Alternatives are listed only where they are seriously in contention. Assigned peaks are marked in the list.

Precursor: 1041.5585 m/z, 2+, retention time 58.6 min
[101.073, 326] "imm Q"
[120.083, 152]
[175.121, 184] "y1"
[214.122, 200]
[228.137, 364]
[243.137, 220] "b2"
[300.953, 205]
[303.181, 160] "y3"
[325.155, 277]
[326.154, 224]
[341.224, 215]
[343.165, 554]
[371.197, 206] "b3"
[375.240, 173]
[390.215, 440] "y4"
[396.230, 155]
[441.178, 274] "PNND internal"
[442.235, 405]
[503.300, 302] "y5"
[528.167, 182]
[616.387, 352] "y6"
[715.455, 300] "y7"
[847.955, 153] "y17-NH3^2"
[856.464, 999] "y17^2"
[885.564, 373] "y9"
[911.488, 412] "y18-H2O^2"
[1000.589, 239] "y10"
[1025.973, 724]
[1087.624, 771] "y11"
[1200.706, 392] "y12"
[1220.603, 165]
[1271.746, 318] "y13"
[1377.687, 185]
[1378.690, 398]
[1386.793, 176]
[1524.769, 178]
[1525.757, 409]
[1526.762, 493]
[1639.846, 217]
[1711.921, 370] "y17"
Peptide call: LEQPNNDALSDGIVLLSGAR
How sure: 0.99
Mods: none; Molecular formula: C88H148N26O32; Bond coverage: 13 of 19

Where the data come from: Experimental condition: material: bacterial cells; medium: meat simulation medium; time: exponential growth phase. The protein sample was treated with trypsin for digestion. Fragment spectra were generated by HCD and measured on Q Exactive HF-X.